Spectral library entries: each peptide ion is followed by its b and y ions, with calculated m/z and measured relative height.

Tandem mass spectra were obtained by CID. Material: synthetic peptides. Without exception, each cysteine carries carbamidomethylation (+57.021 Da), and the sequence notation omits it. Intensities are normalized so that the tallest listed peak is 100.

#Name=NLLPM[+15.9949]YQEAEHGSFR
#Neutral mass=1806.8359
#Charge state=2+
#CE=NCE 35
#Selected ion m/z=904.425
m/z	relative abundance	ion
322.187	1	y2
341.218	6	b3
409.219	1	y3
438.271	1	b4
466.241	6	y4
585.307	1	b5
603.300	8	y5
612.276	1	y10^2+
671.808	1	b11^2+
685.793	1	y11^2+
700.319	1	b12^2+
732.342	4	y6
734.320	100	y12^2+
748.370	1	b6
790.862	25	y13^2+
803.379	6	y7
817.369	1	b14^2+
847.404	3	y14^2+
876.428	2	b7
932.422	6	y8
1005.471	1	b8
1060.481	5	y9
1076.508	1	b9
1205.551	2	b10
1223.544	5	y10
1342.610	4	b11
1370.579	1	y11
1399.631	1	b12
1467.632	37	y12
1486.663	1	b13
1580.716	1	y13
1633.732	1	b14
END

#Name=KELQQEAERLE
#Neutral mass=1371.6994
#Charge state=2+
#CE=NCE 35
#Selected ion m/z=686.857
m/z	relative abundance	ion
258.145	10	b2
261.145	3	y2
309.166	1	y5^2+
314.177	1	b5^2+
371.229	16	b3
414.217	1	b7^2+
417.246	46	y3
478.738	3	b8^2+
499.287	10	b4
501.746	1	y8^2+
546.288	29	y4
556.788	91	b9^2+
558.288	8	y9^2+
613.330	81	b10^2+
617.325	76	y5
622.810	11	y10^2+
627.346	10	b5
746.368	64	y6
756.389	19	b6
827.426	12	b7
874.427	78	y7
956.468	29	b8
1002.485	50	y8
1112.569	2	b9
1115.569	100	y9
1225.654	2	b10
1244.612	72	y10
END

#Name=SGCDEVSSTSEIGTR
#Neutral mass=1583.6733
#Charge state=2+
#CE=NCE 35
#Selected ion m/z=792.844
m/z	relative abundance	ion
276.167	2	y2
305.091	1	b3
333.188	20	y3
382.201	1	y7^2+
420.118	3	b4
446.272	13	y4
469.233	1	y9^2+
549.161	7	b5
575.315	10	y5
648.229	29	b6
662.347	19	y6
720.817	5	y13^2+
735.261	13	b7
749.328	1	y14^2+
763.394	18	y7
822.293	4	b8
850.427	30	y8
923.341	5	b9
937.458	100	y9
1010.373	3	b10
1036.527	28	y10
1139.416	10	b11
1165.570	6	y11
1252.500	20	b12
1280.596	5	y12
1309.521	3	b13
END

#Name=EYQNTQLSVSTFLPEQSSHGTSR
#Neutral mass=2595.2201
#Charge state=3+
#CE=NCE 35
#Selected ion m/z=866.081
m/z	relative abundance	ion
262.151	1	y2
293.113	1	b2
322.659	1	y6^2+
363.199	1	y3
366.175	1	y7^2+
420.220	3	y4
421.172	3	b3
430.204	1	y8^2+
494.726	2	y9^2+
535.215	3	b4
543.252	25	y10^2+
557.279	2	y5
599.794	12	y11^2+
636.262	6	b5
644.311	2	y6
673.328	7	y12^2+
723.852	14	y13^2+
731.343	4	y7
764.321	8	b6
767.368	48	y14^2+
816.902	30	y15^2+
859.402	6	y8
860.418	1	y16^2+
877.405	3	b7
916.961	100	y17^2+
964.437	2	b8
988.444	1	y9
1031.514	41	y19^2+
1063.505	1	b9
1085.497	27	y10
1089.011	60	b19^2+
1117.522	1	b20^2+
1150.537	1	b10
1152.564	14	y21^2+
1168.046	1	b21^2+
1198.581	7	y11
1211.562	1	b22^2+
1345.650	1	y12
1398.654	1	b12
1511.738	1	b13
1533.729	1	y14
1632.798	1	y15
1719.830	1	y16
1737.833	1	b15
END

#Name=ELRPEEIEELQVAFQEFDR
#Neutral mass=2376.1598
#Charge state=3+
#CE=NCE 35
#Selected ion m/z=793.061
m/z	relative abundance	ion
243.134	1	b2
290.146	6	y2
347.661	1	y5^2+
377.690	1	b6^2+
399.235	2	b3
421.196	1	y6^2+
434.232	1	b7^2+
437.214	11	y3
456.714	1	y7^2+
496.288	1	b4
498.753	1	b8^2+
506.248	3	y8^2+
563.275	8	b9^2+
566.257	23	y4
570.278	3	y9^2+
619.817	24	b10^2+
625.330	1	b5
626.820	2	y10^2+
683.846	38	b11^2+
691.341	1	y11^2+
694.315	23	y5
733.380	100	b12^2+
754.373	4	b6
755.862	3	y12^2+
768.899	90	b13^2+
812.404	1	y13^2+
841.384	53	y6
842.433	57	b14^2+
867.457	3	b7
876.926	1	y14^2+
906.462	35	b15^2+
912.421	59	y7
941.447	1	y15^2+
970.984	33	b16^2+
989.973	1	y16^2+
996.500	4	b8
1011.489	18	y8
1124.566	1	y18^2+
1125.542	7	b9
1139.548	8	y9
1238.626	4	b10
1252.632	1	y10
1366.685	4	b11
1381.675	1	y11
1465.753	1	b12
1536.790	1	b13
1683.859	1	b14
1752.844	1	y14
END

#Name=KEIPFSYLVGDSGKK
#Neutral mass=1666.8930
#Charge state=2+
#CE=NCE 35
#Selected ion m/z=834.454
m/z	relative abundance	ion
258.145	4	b2
275.208	1	y2
332.229	2	y3
371.229	25	b3
402.235	1	y8^2+
419.261	22	y4
433.226	1	b7^2+
468.282	1	b4
527.282	1	y10^2+
534.288	2	y5
539.303	1	b9^2+
591.310	16	y6
600.817	1	y11^2+
615.350	4	b5
625.327	1	b11^2+
649.343	26	y12^2+
690.378	11	y7
697.354	2	b13^2+
702.382	4	b6
705.885	31	y13^2+
761.401	7	b14^2+
770.406	31	y14^2+
803.462	12	y8
865.445	6	b7
966.525	9	y9
978.529	7	b8
1053.557	11	y10
1077.598	16	b9
1134.619	2	b10
1200.626	5	y11
1249.646	24	b11
1297.679	100	y12
1336.678	2	b12
1393.700	3	b13
1410.763	8	y13
1521.795	6	b14
1539.805	3	y14
END

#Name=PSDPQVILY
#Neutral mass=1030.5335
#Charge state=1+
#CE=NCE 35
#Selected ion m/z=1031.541
m/z	relative abundance	ion
295.165	1	y2
300.119	2	b3
397.172	1	b4
408.249	1	y3
507.318	3	y4
525.230	7	b5
624.299	41	b6
635.376	1	y5
732.429	18	y6
737.383	91	b7
847.456	1	y7
850.467	100	b8
934.488	1	y8
END